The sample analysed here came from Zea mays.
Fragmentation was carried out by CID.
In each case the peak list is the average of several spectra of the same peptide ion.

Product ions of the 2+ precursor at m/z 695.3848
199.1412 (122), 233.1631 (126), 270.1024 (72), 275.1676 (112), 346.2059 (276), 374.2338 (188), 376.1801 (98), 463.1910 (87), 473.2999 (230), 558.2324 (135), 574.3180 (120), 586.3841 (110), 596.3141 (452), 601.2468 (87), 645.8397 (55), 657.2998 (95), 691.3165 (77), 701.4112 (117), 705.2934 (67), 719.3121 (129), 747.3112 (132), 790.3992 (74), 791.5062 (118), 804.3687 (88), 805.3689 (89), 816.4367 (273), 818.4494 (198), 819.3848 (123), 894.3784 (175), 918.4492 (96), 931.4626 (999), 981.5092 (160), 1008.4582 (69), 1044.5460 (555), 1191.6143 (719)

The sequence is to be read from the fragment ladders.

The neutral mass calculated from the precursor m/z 695.3848 and charge 2+ is 1388.755 Da.

The y ladder begins at 19.018 (water plus a proton) and is read from the C-terminus:
y2 275.1676: +256.1498 = possibly K + Q (order not shown)
y3 374.2338: +99.0662 = V
y4 473.2999: +99.0661 = V
y5 586.3841: +113.0842 = L/I
y6 701.4112: +115.0271 = D
y7 816.4367: +115.0255 = D
y8 931.4626: +115.0259 = D
y9 1044.5460: +113.0834 = L/I
y10 1191.6143: +147.0683 = F
Last y ion to MH+: 198.15 = a gap consistent with V + V

Reading from the N-terminal end, the b series starts at a proton (1.007):
b2 199.1412: +198.1339 = a gap consistent with V + V
b3 346.2059: +147.0647 = F
b5 574.3180: +228.1121 = possibly D + L/I, or E + V, or M + P (order not shown)
b7 804.3687: +230.0507 = a gap consistent with D + D

From these steps alone: [198.1339]FLDDDLVV[256.1498]. Any L could be I.

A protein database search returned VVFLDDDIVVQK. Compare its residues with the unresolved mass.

198.1339: VV, 198.137 by calculation
256.1498: QK, 256.154 by calculation
Whole peptide: calculated 1388.755 Da, measured 1388.755.

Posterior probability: 0.99
Peak identities:
- 931.4626: y8
- 1191.6143: y10
- 1044.5460: y9
- 596.3141: y10 2+
- 346.2059: b3
- 816.4367: y7
- 473.2999: y4
- 374.2338: y3
- 199.1412: b2
- 574.3180: b5
- 701.4112: y6
- 275.1676: y2
- 586.3841: y5
- 376.1801: int. FLD
- 805.3689: b7 M+1
- 804.3687: b7
- 645.8397: y11 2+